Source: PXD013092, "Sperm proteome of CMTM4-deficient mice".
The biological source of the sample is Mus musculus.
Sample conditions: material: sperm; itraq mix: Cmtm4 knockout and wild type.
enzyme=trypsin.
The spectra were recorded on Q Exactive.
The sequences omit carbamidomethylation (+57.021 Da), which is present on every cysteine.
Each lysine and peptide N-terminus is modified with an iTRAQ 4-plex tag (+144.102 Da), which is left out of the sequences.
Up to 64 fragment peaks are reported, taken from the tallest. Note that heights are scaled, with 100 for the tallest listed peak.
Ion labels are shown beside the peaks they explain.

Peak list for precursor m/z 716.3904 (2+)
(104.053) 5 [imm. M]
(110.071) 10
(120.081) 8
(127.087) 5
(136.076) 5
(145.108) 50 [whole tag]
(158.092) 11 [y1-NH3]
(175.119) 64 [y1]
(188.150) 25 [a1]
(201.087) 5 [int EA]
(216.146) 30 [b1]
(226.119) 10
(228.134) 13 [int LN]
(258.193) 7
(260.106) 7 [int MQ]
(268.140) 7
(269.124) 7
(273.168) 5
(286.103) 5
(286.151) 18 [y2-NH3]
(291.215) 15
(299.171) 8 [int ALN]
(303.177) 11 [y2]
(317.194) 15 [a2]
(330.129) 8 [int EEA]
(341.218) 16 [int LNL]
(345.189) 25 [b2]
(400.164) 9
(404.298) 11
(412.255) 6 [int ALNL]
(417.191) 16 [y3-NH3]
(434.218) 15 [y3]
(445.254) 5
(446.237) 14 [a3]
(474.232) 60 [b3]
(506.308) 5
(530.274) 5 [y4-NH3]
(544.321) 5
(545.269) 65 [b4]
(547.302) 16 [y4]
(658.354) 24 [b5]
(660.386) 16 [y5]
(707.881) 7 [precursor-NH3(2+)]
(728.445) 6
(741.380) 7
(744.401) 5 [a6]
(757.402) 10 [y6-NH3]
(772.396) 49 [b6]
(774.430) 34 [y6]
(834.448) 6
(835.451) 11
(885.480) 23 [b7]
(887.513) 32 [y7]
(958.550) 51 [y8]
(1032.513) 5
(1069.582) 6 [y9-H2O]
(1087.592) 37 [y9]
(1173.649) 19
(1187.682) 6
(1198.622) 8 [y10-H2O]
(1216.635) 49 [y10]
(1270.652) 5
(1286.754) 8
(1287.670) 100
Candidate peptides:
1) AEEALNLLMQR (99%)
Chemical formula: C58[13C]3H106N17[15N]O19S
Error: -0.8 ppm
Bonds covered: 10 of 10
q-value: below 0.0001
Protein match: CD109 antigen (Cd109, Q8R422)
Protein positions: 1106-1116
Measured neutral mass: 1430.766 Da
Order taken from the database: none